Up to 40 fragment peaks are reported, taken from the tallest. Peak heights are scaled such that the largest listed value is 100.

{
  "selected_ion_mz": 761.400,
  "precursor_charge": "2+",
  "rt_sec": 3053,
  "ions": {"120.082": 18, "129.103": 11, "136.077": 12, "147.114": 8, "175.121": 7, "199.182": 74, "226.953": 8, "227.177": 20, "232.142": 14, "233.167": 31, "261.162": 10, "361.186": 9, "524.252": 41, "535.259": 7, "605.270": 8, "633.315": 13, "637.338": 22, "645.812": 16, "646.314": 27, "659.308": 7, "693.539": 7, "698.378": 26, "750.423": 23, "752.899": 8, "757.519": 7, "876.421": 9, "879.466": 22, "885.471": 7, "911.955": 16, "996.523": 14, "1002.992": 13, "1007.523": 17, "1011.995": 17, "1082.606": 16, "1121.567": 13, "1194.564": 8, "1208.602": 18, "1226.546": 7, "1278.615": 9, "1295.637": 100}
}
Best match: IISSNQELIYEGR, almost certain, 99%
Explained intensity: 58% | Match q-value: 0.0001 | Source protein: Serine/threonine-protein kinase TBK1 (TBK1, Q9UHD2) | Residues: 345-357 | Organism: Homo sapiens | Order taken from the database: none
Labelled peaks: 1295.637: y11 | 199.182: a2 | 524.252: y4 | 750.423: y6 | 879.466: y7 | 637.338: y5 | 227.177: b2 | 1208.602: y10 | 1007.523: y8 | 232.142: y2 | 1121.567: y9 | 136.077: Imm-Y | 1278.615: y11-17 | 361.186: y3 | 752.899: prec-17^2 | 885.471: b8 | 175.121: y1

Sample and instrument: The biological material was derived from Homo sapiens. Conditions of this sample: strain: HEK293T; material: cells. The protease here was trypsin. The mass spectrometer was Orbitrap Fusion Lumos.